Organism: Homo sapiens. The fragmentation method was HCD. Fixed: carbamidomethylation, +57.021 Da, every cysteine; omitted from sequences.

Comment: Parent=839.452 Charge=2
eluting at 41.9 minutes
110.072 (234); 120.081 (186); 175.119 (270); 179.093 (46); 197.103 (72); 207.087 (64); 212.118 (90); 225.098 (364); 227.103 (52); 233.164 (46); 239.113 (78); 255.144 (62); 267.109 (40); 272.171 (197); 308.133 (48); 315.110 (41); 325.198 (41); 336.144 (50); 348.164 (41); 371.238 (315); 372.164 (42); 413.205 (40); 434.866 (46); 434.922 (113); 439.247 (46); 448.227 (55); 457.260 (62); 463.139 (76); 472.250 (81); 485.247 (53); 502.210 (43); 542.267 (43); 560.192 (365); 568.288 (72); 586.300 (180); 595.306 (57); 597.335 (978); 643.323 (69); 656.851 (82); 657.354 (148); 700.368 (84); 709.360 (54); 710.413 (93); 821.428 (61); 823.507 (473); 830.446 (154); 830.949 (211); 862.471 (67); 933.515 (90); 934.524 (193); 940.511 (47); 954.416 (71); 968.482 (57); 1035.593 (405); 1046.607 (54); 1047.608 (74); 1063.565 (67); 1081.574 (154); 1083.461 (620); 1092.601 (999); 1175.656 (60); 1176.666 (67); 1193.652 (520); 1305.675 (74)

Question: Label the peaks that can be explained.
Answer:
m/z 175.119: y1
m/z 272.171: y2
m/z 371.238: y3
m/z 597.335: y5
m/z 710.413: y6
m/z 823.507: y7
m/z 1035.593: y9
m/z 1092.601: y10
m/z 1193.652: y11
m/z 485.247: b4
m/z 586.300: b5
m/z 643.323: b6
m/z 968.482: b9
m/z 1081.574: b10
m/z 255.144: y2-NH3
m/z 1175.656: y11-H2O
m/z 656.851: y12-H2O 2+
m/z 657.354: y12-NH3 2+
m/z 700.368: y13-H2O 2+
m/z 568.288: b5-H2O
m/z 1063.565: b10-H2O
m/z 233.164: a2
m/z 830.446: parent-H2O 2+
m/z 830.949: parent-NH3 2+
m/z 197.103: int. SH-CO
m/z 207.087: int. SH-H2O
m/z 225.098: int. SH
m/z 227.103: int. PE
m/z 239.113: int. HT
m/z 110.072: H immonium
m/z 120.081: F immonium
m/z 1176.666: y11-H2O M+1

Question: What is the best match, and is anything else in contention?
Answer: FLSHTGPDLIPEVPR
Probability: 99%
Close rivals: none in contention